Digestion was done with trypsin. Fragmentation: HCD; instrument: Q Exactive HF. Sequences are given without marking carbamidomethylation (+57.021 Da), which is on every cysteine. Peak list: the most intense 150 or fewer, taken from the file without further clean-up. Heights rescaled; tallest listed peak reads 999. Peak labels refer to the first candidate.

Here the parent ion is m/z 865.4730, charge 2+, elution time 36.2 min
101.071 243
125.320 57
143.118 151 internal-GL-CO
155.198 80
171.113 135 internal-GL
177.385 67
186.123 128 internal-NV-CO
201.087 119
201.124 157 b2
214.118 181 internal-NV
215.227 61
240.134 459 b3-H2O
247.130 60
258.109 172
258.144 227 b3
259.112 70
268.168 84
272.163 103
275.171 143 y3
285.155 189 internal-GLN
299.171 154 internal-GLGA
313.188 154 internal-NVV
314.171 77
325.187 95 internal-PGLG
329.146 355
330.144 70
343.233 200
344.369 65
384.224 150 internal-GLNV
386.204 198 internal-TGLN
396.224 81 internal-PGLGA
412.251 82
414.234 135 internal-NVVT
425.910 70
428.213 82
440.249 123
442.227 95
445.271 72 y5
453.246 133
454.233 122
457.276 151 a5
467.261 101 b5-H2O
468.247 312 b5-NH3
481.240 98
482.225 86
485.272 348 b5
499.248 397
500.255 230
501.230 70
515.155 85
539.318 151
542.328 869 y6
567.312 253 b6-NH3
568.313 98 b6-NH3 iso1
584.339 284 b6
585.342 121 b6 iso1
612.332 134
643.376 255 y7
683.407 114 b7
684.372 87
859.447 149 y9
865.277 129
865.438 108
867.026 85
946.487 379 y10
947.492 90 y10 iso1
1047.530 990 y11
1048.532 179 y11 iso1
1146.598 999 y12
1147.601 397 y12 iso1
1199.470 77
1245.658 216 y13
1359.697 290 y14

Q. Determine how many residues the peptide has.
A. It contains 18 residues.

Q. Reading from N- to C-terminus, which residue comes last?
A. Residue: lysine (K).

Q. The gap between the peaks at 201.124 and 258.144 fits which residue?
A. The gap is 57.020, which matches glycine (G), residue mass 57.021.

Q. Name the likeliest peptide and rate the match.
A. VTGLNVVTSSETPGLGAK
Probability: 99%
Not ruled out: none close

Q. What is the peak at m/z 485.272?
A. m/z 485.272 is assigned as b5, that is, the first 5 residues (VTGLN), charge 1+.

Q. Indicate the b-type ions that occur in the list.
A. b2, b3, b5, b6 and b7.

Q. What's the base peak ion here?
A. The annotation at m/z 1146.598 is y12, which stands for the last 12 residues (VTSSETPGLGAK), charge 1+.